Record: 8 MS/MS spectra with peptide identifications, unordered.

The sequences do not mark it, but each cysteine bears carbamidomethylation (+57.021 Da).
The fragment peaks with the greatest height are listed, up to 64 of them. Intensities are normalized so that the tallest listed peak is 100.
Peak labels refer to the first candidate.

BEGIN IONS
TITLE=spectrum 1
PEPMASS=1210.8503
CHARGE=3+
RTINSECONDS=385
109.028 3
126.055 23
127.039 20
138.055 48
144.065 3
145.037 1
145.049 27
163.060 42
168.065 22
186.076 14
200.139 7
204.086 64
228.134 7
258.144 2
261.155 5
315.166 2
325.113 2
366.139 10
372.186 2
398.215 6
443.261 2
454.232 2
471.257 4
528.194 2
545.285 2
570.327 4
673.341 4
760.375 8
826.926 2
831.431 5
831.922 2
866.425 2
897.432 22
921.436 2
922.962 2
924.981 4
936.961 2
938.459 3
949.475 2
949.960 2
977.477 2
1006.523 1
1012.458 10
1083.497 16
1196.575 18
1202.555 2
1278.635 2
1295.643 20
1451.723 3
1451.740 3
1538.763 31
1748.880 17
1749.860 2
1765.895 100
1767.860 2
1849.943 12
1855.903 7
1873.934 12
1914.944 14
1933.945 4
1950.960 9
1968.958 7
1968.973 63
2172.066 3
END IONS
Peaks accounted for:
Y0+ 1765.90
HexNAc 204.09
Y1+ 1968.97
HexNAc fragment 138.06
y15+ 1538.76
HexNAc-2H2O 168.07
y8+ 897.43
y12+ 1295.64
y11+ 1196.58
y10+ 1083.50
HexNAc-H2O 186.08
y9+ 1012.46
HexHexNAc 366.14
y7+ 760.38
b2+ 228.13
a2+ 200.14
y3+ 398.22
y2+ 261.16
y6+ 673.34
b6+ 570.33
b5+ 471.26
HexNAc fragment 144.07
Y2+ 2172.07
y14+ 1451.74
Hex2HexNAc 528.19
y4+ 545.29
b5-NH3+ 454.23
ISG internal 258.14
a5+ 443.26
y12-NH3+ 1278.64
b4+ 372.19
b3+ 315.17
b10+ 1006.52
Peptide call: N[+1864.6342]ISGVVLADHSGAFHNK
Estimated confidence: probable, 90%
Molecular formula: C147H236N26O79
Precursor error: +1.2 ppm
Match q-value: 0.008
Order not shown by the fragments: N1-I2, G12-A13, N16-K17

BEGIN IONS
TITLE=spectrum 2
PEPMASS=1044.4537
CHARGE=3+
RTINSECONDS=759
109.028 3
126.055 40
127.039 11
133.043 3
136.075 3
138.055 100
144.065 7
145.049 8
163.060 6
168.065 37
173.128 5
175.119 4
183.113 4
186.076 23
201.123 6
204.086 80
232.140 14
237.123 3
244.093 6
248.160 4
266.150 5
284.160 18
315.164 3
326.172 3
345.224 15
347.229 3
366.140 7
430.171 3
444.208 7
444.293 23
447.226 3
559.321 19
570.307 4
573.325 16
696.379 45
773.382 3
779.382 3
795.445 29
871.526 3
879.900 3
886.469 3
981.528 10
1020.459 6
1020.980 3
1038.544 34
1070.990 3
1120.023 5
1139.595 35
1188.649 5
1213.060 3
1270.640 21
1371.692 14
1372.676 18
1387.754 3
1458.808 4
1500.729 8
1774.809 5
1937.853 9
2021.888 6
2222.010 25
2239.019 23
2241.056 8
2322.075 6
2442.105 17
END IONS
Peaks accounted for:
HexNAc fragment 138.06
HexNAc 204.09
y6+ 696.38
HexNAc-2H2O 168.07
y10+ 1139.60
y9+ 1038.54
y7+ 795.45
HexNAc-H2O 186.08
y4+ 444.29
Y0+ 2239.02
y11+ 1270.64
y5+ 559.32
b3-H2O+ 284.16
Y1+ 2442.11
y3+ 345.22
y12+ 1371.69
y2+ 232.14
y8+ 981.53
y16+ 1937.85
y13+ 1500.73
HexNAc fragment 144.07
HexHexNAc 366.14
y17-NH3+ 2021.89
b2+ 201.12
NE internal 244.09
a2+ 173.13
y15+ 1774.81
Y0++ 1120.02
y1+ 175.12
b2-H2O+ 183.11
y10++ 570.31
imm Y 136.08
imm C(cam) 133.04
b4-H2O+ 447.23
Peptide call: VTTYCN[+892.3172]ETMTGWVHDVLGR
Estimated confidence: probable, 90%
Molecular formula: C130H203N29O56S2
Precursor error: +0.7 ppm
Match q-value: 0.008
Order not shown by the fragments: V1-T2, C5-N6

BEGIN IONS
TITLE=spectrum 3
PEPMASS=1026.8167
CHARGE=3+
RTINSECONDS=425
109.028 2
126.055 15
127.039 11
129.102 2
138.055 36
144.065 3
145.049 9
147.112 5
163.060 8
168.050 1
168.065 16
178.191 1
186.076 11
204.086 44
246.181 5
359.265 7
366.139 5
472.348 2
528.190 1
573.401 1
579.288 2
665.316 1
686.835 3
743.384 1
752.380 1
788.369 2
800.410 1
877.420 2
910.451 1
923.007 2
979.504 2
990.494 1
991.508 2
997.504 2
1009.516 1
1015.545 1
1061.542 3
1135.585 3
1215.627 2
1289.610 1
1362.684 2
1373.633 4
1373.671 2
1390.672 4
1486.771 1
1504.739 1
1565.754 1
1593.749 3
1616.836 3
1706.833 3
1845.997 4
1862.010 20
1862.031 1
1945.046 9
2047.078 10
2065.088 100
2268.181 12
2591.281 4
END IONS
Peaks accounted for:
Y1+ 2065.09
HexNAc 204.09
HexNAc fragment 138.06
Y0+ 1862.01
HexNAc-2H2O 168.07
Y2+ 2268.18
HexNAc-H2O 186.08
y3+ 359.27
y2+ 246.18
HexHexNAc 366.14
y1+ 147.11
b13-NH3+ 1373.63
b13+ 1390.67
b13-H2O++ 686.84
b10+ 1061.54
HexNAc fragment 144.07
b15+ 1616.84
y1-H2O+ 129.10
b5+ 579.29
y4+ 472.35
b8+ 877.42
y5+ 573.40
b9+ 990.49
b12+ 1289.61
b14++ 752.38
Hex2HexNAc 528.19
b15-NH3++ 800.41
Peptide call: YTGTRPSNLAN[+1216.4229]NTILVK
Estimated confidence: probable, 90%
Molecular formula: C127H212N26O61
Precursor error: -0.1 ppm
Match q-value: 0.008
Order not shown by the fragments: Y1-R5, P6-N8

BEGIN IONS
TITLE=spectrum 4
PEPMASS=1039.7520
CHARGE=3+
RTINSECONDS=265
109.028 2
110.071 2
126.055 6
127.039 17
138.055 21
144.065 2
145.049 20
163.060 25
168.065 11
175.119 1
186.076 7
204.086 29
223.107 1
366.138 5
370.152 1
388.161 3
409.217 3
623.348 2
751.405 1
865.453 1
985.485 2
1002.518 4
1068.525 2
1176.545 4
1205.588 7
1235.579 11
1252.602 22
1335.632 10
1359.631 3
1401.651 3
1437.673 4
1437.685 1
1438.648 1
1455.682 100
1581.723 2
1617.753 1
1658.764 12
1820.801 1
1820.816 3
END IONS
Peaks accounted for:
Y1+ 1455.68
HexNAc 204.09
Y0+ 1252.60
HexNAc fragment 138.06
Y2+ 1658.76
HexNAc-2H2O 168.07
HexNAc-H2O 186.08
HexHexNAc 366.14
y8+ 1002.52
y3+ 409.22
Y3+ 1820.82
b3+ 388.16
y8-NH3+ 985.49
y5+ 623.35
imm H 110.07
HexNAc fragment 144.07
y6+ 751.41
y1+ 175.12
b3-H2O+ 370.15
y7+ 865.45
a2+ 223.11
Peptide call: SYHN[+1864.6342]QTISFR
Estimated confidence: probable, 90%
Molecular formula: C125H197N19O72
Precursor error: +0.1 ppm
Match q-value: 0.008
Order not shown by the fragments: S1-Y2, T6-I7, S8-F9

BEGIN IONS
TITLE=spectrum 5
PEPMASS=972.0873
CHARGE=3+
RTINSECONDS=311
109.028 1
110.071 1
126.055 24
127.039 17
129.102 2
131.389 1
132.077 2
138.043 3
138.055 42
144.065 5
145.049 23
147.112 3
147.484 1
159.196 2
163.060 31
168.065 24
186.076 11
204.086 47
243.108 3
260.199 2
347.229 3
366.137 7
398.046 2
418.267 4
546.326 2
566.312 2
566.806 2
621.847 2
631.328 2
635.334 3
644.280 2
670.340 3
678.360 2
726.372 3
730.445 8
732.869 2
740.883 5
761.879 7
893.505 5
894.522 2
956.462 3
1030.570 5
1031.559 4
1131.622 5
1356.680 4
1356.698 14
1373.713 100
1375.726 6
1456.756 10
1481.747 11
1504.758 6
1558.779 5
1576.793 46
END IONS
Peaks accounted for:
Y0+ 1373.71
HexNAc 204.09
Y1+ 1576.79
HexNAc fragment 138.06
HexNAc-2H2O 168.07
HexNAc-H2O 186.08
y7+ 730.45
HexHexNAc 366.14
HexNAc fragment 144.07
y9+ 1030.57
y10+ 1131.62
y8+ 893.51
y4+ 418.27
y3+ 347.23
b2+ 243.11
b8+ 956.46
y1+ 147.11
b5+ 644.28
y5+ 546.33
y1-H2O+ 129.10
y2+ 260.20
y10++ 566.31
imm H 110.07
Peptide call: N[+1540.5285]QTHYALQASLK
Estimated confidence: probable, 90%
Molecular formula: C118H192N20O64
Precursor error: +0.6 ppm
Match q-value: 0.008
Order not shown by the fragments: N1-Q2, A6-L7

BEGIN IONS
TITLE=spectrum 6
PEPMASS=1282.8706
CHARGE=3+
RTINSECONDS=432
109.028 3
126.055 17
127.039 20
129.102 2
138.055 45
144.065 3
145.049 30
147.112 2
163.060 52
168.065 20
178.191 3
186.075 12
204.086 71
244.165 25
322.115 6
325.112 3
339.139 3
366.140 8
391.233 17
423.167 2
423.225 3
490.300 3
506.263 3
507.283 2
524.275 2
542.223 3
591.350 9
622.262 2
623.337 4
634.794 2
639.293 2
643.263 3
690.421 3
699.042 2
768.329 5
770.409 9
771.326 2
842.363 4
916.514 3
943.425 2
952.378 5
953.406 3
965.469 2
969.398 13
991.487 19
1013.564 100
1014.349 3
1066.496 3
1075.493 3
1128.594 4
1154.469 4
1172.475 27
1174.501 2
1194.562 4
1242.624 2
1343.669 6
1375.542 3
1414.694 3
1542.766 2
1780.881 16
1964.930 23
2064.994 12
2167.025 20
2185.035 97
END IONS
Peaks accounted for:
y9+ 1013.56
Y1+ 2185.04
HexNAc 204.09
HexNAc fragment 138.06
y2+ 244.17
HexNAc-2H2O 168.07
Y0++ 991.49
y3+ 391.23
y16+ 1780.88
b9+ 969.40
HexNAc-H2O 186.08
y5+ 591.35
HexHexNAc 366.14
b3-NH3+ 322.12
y12+ 1343.67
b9-NH3+ 952.38
Y2++ 1194.56
PPEVTV internal 623.34
y10+ 1128.59
y13+ 1414.69
y6+ 690.42
HexNAc fragment 144.07
b3+ 339.14
y8+ 916.51
PPEV internal 423.23
y4+ 490.30
y1+ 147.11
y11+ 1242.62
y14+ 1542.77
b6+ 639.29
b4-NH3+ 423.17
b6-NH3+ 622.26
y9++ 507.28
y1-H2O+ 129.10
Peptide call: SN[+1864.6342]HTQATNDPPEVTVFPK
Estimated confidence: probable, 90%
Molecular formula: C156H248N26O85
Precursor error: +0.4 ppm
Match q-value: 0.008
Order not shown by the fragments: S1-N2, P11-E12

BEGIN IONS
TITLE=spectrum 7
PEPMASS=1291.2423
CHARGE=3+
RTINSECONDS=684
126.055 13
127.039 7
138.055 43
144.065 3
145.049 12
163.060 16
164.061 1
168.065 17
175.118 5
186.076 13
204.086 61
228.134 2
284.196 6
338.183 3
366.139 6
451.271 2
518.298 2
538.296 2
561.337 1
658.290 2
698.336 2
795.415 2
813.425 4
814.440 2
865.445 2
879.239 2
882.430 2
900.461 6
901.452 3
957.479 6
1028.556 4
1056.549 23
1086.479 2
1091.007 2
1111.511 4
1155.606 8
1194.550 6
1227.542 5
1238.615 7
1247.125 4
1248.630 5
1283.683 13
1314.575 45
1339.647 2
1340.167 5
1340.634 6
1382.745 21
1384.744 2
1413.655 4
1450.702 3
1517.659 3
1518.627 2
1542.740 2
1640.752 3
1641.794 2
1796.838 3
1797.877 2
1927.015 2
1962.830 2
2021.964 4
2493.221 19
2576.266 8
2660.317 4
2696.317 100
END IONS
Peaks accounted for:
Y1+ 2696.32
HexNAc 204.09
HexNAc fragment 138.06
b11+ 1056.55
b14+ 1382.75
Y0+ 2493.22
HexNAc-2H2O 168.07
HexNAc-H2O 186.08
b13+ 1283.68
b12+ 1155.61
HexHexNAc 366.14
b9+ 900.46
b3+ 284.20
b10+ 957.48
y1+ 175.12
Y0++ 1247.13
b8+ 813.43
y9+ 1111.51
a11+ 1028.56
y2+ 338.18
HexNAc fragment 144.07
VQ internal 228.13
b8-H2O+ 795.42
b5+ 518.30
y5+ 698.34
b9-H2O+ 882.43
y4+ 538.30
y3+ 451.27
Peptide call: GLLYAASHSGVVQVPMAN[+1378.4757]CSLYR
Estimated confidence: probable, 90%
Molecular formula: C161H259N33O72S2
Precursor error: -0.3 ppm
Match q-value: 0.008
Order not shown by the fragments: G1-L3, Y4-A5, A6-H8, P15-N18

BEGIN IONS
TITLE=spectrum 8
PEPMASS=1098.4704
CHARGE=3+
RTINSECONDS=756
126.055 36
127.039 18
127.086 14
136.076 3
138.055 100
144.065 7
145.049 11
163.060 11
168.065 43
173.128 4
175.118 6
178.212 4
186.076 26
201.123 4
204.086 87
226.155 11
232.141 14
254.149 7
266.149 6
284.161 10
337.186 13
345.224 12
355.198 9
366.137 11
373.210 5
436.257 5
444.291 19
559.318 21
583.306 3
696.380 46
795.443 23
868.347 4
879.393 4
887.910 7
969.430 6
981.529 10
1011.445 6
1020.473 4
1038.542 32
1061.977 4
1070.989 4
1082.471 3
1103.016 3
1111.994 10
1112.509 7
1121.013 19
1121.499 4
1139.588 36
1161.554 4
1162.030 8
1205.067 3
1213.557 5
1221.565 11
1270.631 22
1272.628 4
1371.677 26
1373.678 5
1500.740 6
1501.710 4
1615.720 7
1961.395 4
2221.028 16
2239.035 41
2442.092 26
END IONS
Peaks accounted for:
HexNAc fragment 138.06
HexNAc 204.09
y6+ 696.38
HexNAc-2H2O 168.07
Y0+ 2239.04
y10+ 1139.59
y9+ 1038.54
y12+ 1371.68
Y1+ 2442.09
HexNAc-H2O 186.08
y7+ 795.44
y11+ 1270.63
y5+ 559.32
y4+ 444.29
y2+ 232.14
y3+ 345.22
HexHexNAc 366.14
Y1++ 1221.57
b3-H2O+ 284.16
y8+ 981.53
HexNAc fragment 144.07
y15++ 887.91
y1+ 175.12
y13+ 1500.74
y16++ 969.43
y17-NH3++ 1011.45
y18-NH3++ 1061.98
b7+ 868.35
b2+ 201.12
y15-NH3++ 879.39
a2+ 173.13
imm Y 136.08
Peptide call: VTTYCN[+1054.3700]ETMTGWVHDVLGR
Estimated confidence: probable, 90%
Molecular formula: C136H213N29O61S2
Precursor error: -0.1 ppm
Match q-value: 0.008
Order not shown by the fragments: V1-T2, C5-N6

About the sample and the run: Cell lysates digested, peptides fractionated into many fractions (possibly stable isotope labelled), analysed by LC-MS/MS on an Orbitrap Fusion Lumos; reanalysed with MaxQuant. Digest: trypsin. The instrument in this experiment was Orbitrap Fusion Lumos.